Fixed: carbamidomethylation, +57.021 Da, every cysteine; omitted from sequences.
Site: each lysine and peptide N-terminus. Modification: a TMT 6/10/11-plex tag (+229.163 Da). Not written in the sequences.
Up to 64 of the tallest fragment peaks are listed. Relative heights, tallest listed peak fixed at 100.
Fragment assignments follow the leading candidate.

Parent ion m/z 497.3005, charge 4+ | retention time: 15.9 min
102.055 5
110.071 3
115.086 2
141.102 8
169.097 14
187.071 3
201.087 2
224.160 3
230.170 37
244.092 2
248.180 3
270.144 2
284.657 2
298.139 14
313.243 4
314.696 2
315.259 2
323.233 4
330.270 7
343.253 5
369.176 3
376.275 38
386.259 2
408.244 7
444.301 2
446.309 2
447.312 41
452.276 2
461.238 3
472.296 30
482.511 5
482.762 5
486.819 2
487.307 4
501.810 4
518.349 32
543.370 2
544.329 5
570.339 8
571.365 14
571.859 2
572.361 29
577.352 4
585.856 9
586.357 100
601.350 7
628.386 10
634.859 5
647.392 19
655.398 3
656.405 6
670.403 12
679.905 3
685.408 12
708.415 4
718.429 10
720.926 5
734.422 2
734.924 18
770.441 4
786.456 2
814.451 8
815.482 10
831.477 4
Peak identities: 376.275: y1 +K; 447.312: y2 +A; 224.160: y2++; 518.349: y3 +A; 647.392: y4 +E; 718.429: y5 +A; 815.482: y6 +P; 408.244: y6++; 679.905: y9++ +GEK; 708.415: y10++ +G; 343.253: b1 +L; 472.296: b2 +E; 571.365: b3 +V; 628.386: b4 +G; 685.408: b5 +G; 814.451: b6 +E; 586.357: b7++ +K; 670.403: b9++ +PA; 734.924: b10++ +E; 770.441: b11++ +A; 577.352: b7-H2O++; 315.259: a1; 444.301: a2; 543.370: a3; 786.456: a6; 141.102: int(PA-CO); 169.097: int(PA); 187.071: int(GE); 201.087: int(AE); 244.092: int(GGE); 298.139: int(PAE); 369.176: int(PAEA); 487.307: int(EK); 544.329: int(GEK); 601.350: int(GGEK); 655.398: int(EKPA); 102.055: imm E; 230.170: intact tag
Ranking: {"LEVGGEKPAEAAK": "99%"}
Mods: only the fixed ones
Chemical formula: C80[13C]12H155N18[15N]3O26
Theoretical neutral mass: 1985.1766 Da
Bonds covered: 12 of 12
Source protein: dihydrolipoyllysine-residue succinyltransferase (CTHT_0048180, G0SAX9)
Position in protein: 114-126
Observed mass: 1985.173 Da
Order taken from the database: none

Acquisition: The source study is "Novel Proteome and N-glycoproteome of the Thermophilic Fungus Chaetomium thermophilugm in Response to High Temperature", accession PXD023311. The sample originates from Thermochaetoides thermophila. Experimental condition: strain: CGMCC 3.17990; material: mycelium; medium: CCM medium; time: 3 days growth; temperature: 30, 50 and 55 °C mixed in one TMT set; fraction: 16. enzyme=trypsin. The instrument was Q Exactive Plus, and the fragmentation method was HCD.